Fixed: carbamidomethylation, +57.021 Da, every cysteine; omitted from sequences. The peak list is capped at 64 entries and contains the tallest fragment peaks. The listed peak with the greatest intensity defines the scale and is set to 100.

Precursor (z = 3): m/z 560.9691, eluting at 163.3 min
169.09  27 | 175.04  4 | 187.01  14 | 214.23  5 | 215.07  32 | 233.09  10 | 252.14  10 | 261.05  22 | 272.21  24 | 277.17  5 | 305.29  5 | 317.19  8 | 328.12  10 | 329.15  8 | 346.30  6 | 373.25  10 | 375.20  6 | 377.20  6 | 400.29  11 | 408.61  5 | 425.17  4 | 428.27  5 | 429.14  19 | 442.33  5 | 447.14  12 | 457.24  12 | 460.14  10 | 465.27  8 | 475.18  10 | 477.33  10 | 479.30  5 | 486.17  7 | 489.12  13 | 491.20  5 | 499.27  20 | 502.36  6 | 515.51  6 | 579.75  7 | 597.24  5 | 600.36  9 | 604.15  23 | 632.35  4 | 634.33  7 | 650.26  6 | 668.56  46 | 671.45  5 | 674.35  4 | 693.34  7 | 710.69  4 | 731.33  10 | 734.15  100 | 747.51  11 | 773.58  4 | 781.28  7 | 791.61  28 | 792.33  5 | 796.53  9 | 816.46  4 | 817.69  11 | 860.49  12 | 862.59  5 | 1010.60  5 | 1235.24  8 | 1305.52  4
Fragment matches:
175.04  y1 +R
272.21  y2 +P
400.29  y3 +K
499.27  y4 +V
816.46  y7 +FGI
465.27  y8(2+) +L
604.15  y10(2+) +NY
668.56  y11(2+) +E
734.15  y12(2+) +M
791.61  y13(2+) +D
215.07  b2 +VD
346.30  b3 +M
475.18  b4 +E
328.12  b3-H2O
457.24  b4-H2O
632.35  b11-H2O(2+)
187.01  a2
447.14  a4
Ranked matches: {"VDMENYLFGIVKPR": 0.99}
Share of listed intensity explained: 50%
Bonds covered: 10 of 13
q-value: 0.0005

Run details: Sample from Leishmania donovani. Recorded for this sample: strain: HU3; material: promastigote cells; time: mid-logarithmic growth phase; medium: RPMI with 10% fetal bovine serum and hemin. Protease: trypsin. Analysis was carried out on LTQ Orbitrap Velos. Fragments were measured at unit resolution, so match them within 0.5 m/z.